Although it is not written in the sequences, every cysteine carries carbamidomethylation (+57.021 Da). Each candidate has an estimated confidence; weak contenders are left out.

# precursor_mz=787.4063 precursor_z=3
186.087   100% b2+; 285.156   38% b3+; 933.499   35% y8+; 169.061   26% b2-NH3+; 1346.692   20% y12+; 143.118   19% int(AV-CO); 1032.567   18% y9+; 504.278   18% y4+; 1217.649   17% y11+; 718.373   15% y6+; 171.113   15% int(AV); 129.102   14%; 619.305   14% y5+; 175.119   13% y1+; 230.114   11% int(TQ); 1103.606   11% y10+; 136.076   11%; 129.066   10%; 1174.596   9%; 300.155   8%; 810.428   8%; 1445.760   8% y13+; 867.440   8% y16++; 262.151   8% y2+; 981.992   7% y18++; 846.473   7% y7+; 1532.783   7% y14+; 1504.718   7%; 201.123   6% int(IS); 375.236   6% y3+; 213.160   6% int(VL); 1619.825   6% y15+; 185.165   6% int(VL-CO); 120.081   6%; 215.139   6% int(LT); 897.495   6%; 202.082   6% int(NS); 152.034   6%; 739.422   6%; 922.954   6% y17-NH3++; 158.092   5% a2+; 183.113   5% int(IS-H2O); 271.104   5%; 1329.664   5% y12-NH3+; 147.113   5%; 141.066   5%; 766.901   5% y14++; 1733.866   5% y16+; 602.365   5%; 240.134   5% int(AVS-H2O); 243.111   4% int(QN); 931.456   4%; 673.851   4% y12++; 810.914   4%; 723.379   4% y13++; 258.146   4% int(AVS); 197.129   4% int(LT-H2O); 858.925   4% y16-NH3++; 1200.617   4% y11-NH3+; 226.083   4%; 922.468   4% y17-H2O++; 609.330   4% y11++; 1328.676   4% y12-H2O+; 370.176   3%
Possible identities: {"GQVLTQNSSVENAVSKVDEISR": "99%"}
Mods: none; Precursor error: -0.4 ppm; Bonds covered: 19 of 21; Protein match: Methyl-accepting chemotaxis protein (TDE_1054, Q73NU8); Residues: 398-419; Order not shown by the fragments: G1-Q2, T5-Q6

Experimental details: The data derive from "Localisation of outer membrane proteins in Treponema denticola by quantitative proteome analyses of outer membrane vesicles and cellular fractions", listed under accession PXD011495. The sample is from Treponema denticola ATCC 35405. The sample: strain: ATCC 35405. The sample was digested using trypsin. MS instrument: Q Exactive.